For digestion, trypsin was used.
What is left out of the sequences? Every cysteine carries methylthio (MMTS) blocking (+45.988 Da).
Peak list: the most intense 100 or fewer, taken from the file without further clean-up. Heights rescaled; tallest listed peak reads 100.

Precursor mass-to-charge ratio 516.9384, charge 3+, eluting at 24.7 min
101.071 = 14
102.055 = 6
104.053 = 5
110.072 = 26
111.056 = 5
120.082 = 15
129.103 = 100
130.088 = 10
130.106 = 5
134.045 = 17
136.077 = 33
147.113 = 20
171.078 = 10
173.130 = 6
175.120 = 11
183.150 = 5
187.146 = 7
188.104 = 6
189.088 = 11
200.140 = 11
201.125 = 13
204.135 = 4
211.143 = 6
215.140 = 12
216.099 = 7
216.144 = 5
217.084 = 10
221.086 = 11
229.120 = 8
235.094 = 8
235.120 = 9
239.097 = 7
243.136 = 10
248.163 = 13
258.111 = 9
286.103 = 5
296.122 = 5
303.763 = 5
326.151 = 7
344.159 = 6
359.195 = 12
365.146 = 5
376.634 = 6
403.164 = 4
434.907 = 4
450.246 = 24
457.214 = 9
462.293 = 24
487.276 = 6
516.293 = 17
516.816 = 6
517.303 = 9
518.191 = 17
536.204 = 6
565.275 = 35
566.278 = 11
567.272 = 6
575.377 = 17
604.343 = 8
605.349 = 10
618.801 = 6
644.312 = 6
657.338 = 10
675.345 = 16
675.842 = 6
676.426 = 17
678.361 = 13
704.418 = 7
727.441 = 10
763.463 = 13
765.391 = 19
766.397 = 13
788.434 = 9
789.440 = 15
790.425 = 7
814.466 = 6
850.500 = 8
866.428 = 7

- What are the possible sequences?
  AKPPTTSTSLDFQR
Confidence in the match: secure, 99%

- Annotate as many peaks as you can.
  imm(Q) = 101.071, imm(F) = 120.082, y1 = 175.120, b2 = 200.140, y3 = 450.246, y4 = 565.275, y4 M+1 = 566.278, y12²⁺ = 675.345, y12²⁺ M+1 = 675.842, y5 = 678.361, y6 = 765.391, y6 M+1 = 766.397, y7 = 866.428

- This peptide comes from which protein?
  Epsin-4 (ENT4, Q07872), residues 187 to 200.

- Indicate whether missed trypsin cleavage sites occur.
  No missed sites.